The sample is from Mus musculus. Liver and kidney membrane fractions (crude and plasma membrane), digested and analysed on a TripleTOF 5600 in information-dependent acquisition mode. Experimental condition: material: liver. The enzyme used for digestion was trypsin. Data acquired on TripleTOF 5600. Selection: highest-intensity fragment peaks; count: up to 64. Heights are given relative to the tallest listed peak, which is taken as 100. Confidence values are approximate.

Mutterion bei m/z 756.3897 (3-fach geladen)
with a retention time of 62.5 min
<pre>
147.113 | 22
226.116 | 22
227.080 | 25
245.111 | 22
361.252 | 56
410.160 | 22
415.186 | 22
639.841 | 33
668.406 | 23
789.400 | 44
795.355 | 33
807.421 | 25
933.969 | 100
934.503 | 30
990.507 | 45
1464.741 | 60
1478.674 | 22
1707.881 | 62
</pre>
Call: SSLISAMLGEMENVHGHITIK
Estimated confidence: 0.90
Explained intensity: 49%
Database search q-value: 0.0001
Precursor neutral mass: 2266.147 Da
Residues whose order the peaks leave open: S1-L3, S5-M7, G9-E10, M11-H15, G16-I20
Annotation: {"147.113": "y1", "639.841": "y11^2+", "668.406": "y6", "789.400": "y14^2+", "933.969": "y17^2+", "990.507": "y18^2+", "1464.741": "y13"}